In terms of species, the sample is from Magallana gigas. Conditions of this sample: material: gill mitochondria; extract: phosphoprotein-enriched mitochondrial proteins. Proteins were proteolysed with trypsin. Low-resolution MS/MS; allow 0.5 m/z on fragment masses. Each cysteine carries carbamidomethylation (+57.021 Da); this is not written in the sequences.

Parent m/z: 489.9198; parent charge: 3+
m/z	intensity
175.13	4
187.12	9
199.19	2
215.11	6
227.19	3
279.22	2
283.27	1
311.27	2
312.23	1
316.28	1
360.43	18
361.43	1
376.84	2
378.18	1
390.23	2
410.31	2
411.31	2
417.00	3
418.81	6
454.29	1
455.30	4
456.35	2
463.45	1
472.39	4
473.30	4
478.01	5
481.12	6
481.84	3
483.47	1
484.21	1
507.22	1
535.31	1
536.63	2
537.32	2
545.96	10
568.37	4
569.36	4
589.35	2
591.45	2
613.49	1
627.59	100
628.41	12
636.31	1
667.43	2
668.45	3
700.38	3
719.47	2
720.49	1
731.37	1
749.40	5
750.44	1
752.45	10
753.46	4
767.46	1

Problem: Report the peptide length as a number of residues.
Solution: The peptide has 12 residues.

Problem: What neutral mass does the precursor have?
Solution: Taking the proton mass 1.00728 off the m/z and then multiplying by 3 gives 1466.738 Da.

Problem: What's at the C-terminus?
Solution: K = lysine.

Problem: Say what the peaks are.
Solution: 187.12 -> a2 | 215.11 -> b2 | 360.43 -> y6^2 | 417.00 -> y7^2 | 545.96 -> y9^2 | 627.59 -> y10^2 | 719.47 -> y6 | 720.49 -> y6 isotope | 749.40 -> b6 | 750.44 -> b6 isotope

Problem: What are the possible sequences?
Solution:
1) DVYEEIPPHLQK	very high

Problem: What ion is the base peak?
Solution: m/z 627.59 = y10^2; the last 10 residues (YEEIPPHLQK), charge 2+.

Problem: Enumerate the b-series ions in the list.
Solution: b2 and b6.

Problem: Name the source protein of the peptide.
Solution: 2-oxoisovalerate dehydrogenase subunit alpha (A0A8W8HNG8), residues 397 to 408; it is shared, with other genes numbering 2.

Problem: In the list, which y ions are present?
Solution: y6, y7, y9 and y10.